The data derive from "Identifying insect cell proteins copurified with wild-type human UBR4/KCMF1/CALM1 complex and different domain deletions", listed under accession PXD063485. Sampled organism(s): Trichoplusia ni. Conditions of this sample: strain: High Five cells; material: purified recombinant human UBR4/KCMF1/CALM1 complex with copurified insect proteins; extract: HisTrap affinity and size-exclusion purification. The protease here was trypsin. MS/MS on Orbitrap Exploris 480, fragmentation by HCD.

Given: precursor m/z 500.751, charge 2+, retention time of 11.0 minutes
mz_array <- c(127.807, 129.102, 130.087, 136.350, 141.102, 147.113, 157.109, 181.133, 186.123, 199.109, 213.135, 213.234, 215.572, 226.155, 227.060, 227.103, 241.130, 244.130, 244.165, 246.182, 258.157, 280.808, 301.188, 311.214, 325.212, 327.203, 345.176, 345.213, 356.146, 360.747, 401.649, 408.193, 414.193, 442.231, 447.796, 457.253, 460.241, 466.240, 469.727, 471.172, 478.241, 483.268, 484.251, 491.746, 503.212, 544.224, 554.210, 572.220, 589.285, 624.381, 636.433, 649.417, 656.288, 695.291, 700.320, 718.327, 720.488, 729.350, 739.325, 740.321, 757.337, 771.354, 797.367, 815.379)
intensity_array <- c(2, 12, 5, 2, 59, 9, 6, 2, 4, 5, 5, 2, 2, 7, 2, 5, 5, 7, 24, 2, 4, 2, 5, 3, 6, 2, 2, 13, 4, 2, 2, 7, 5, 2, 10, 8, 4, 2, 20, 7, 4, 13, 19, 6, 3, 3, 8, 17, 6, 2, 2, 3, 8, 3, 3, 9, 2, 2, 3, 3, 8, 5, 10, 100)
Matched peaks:
147.113: y(1) +K
244.165: y(2) +P
345.213: y(3) +T
460.241: y(4) +D
589.285: y(5) +E
718.327: y(6) +E
815.379: y(7) +P
408.193: y(7)(2+)
186.123: b(1) +(+57.02)-K
656.288: b(5)
757.337: b(6) +T
129.102: y(1)-18
130.087: y(1)-17
226.155: y(2)-18
327.203: y(3)-18
442.231: y(4)-18
700.320: y(6)-18
797.367: y(7)-18
739.325: b(6)-18
491.746: prec-18(2+)
199.109: internal TP
227.103: internal PE
356.146: internal PEE
471.172: internal PEED
572.220: internal PEEDT
What it could be:
- (+57.02)-KPEEDTPK (0.80)
- K(+57.02)PEEDTPK (0.10)
Protein match: Ankyrin repeat domain-containing protein 17 isoform X1 (LOC113496677, A0A7E5VUF2); Position in protein: 1815-1822; Taxon: Trichoplusia ni